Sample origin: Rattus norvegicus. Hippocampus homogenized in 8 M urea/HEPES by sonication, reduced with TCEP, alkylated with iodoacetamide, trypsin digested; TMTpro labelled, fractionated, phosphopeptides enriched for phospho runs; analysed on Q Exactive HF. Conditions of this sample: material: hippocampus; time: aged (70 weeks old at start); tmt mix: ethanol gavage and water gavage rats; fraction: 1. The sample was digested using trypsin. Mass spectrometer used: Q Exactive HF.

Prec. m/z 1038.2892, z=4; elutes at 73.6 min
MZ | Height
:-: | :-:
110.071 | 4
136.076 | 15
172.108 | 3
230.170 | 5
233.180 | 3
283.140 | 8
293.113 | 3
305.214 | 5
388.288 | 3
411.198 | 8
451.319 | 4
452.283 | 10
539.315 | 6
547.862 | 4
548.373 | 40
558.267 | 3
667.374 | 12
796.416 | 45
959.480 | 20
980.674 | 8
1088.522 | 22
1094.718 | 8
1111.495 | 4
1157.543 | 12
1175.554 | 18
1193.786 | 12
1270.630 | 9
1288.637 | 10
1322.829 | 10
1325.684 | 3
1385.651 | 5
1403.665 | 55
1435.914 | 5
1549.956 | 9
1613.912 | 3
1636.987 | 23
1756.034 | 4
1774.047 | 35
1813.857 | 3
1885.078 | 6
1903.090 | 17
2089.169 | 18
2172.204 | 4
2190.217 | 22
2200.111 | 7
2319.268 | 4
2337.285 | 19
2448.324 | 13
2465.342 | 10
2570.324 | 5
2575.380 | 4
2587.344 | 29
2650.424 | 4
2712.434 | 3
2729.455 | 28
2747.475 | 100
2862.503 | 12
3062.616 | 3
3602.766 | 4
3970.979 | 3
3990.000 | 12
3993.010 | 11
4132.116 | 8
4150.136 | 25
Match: (tmtpro)-FSQEYESIDPGQQFTWEHSNLEVNK(tmtpro)PK(tmtpro) (confidence 0.99)
Mods: a TMTpro tag on the N-terminus, a TMTpro tag on K25 and a TMTpro tag on K27
Chemical formula: C169[13C]21H284N40[15N]6O57
Calculated mass: 4149.1265 Da
Precursor mass error: +0.3 ppm
Bonds covered: 25 of 26
Protein: protein-tyrosine-phosphatase (Ptprd, A0ABK0LD14)
Organism: Rattus norvegicus
Order not fixed by the main ion series: G11-Q12
Fragment assignments: 110.071 (Imm-H); 136.076 (Imm-Y); 283.140 (int. PGQ); 293.113 (int. EY); 305.214 (tag ion); 411.198 (int. PGQQ); 451.319 (y(1)); 452.283 (b(1)); 539.315 (b(2)); 547.862 (y(4)^2+); 548.373 (y(2)); 558.267 (int. PGQQF); 667.374 (b(3)); 796.416 (b(4)); 959.480 (b(5)); 980.674 (y(3)); 1088.522 (b(6)); 1094.718 (y(4)); 1157.543 (b(7)-18); 1175.554 (b(7)); 1193.786 (y(5)); 1270.630 (b(8)-18); 1288.637 (b(8)); 1322.829 (y(6)); 1385.651 (b(9)-18); 1403.665 (b(9)); 1435.914 (y(7)); 1549.956 (y(8)); 1636.987 (y(9)); 1756.034 (y(10)-18); 1774.047 (y(10)); 1813.857 (b(13)); 1885.078 (y(11)-18); 1903.090 (y(11)); 2089.169 (y(12)); 2172.204 (y(13)-18); 2190.217 (y(13)); 2319.268 (y(14)-18); 2337.285 (y(14)); 2448.324 (y(15)-17); 2465.342 (y(15)); 2575.380 (y(16)-18); 2650.424 (y(17)); 2729.455 (y(18)-18); 2747.475 (y(18)); 2862.503 (y(19)); 3062.616 (y(21)); 3602.766 (b(25)); 4150.136 (precursor)